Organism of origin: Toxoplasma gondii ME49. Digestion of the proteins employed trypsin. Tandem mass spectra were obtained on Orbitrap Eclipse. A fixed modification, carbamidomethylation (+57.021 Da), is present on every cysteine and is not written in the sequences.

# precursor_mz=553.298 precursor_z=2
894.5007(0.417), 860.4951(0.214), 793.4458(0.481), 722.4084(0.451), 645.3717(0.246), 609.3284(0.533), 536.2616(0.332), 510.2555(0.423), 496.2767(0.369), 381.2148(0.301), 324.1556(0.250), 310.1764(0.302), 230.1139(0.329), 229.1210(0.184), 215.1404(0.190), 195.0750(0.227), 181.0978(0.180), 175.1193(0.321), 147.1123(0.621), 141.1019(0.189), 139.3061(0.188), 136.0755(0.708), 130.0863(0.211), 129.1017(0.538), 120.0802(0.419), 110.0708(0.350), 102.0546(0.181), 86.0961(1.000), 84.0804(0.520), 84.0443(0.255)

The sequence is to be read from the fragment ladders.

Neutral precursor mass: 1104.581 Da, from m/z 553.298 at charge 2+.

y series, C-terminal residue first, counted from water plus a proton (19.018):
y1 147.1123: +128.0945 = K
y2 310.1764: +163.0641 = Y
y3 381.2148: +71.0384 = A
y4 510.2555: +129.0407 = E
y5 609.3284: +99.0729 = V
y6 722.4084: +113.0800 = L/I
y7 793.4458: +71.0374 = A
y8 894.5007: +101.0549 = T
The whole peptide (MH+) lies 211.09 above the last y ion, matching a gap that may be N + P (this step gives no order)

Combined: {211.09}TALVEAYK. These steps give only the mass of each gap. I and L are not distinguished.

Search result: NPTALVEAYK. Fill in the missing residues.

Gap 211.09 -> NP (211.096)
Its calculated mass is 1104.582 Da, and the precursor gives 1104.581.

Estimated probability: 99%
Fragment matches: 86.0961 imm(L/I) | 136.0755 imm(Y) | 147.1123 y1+ | 129.1017 y1-H2O+ | 609.3284 y5+ | 84.0804 imm(K-NH3) | 793.4458 y7+ | 722.4084 y6+ | 510.2555 y4+ | 894.5007 y8+ | 496.2767 y9++ | 310.1764 y2+ | 381.2148 y3+ | 84.0443 imm(E-H2O) | 195.0750 b2-NH3+ | 130.0863 y1-NH3+ | 102.0546 imm(E)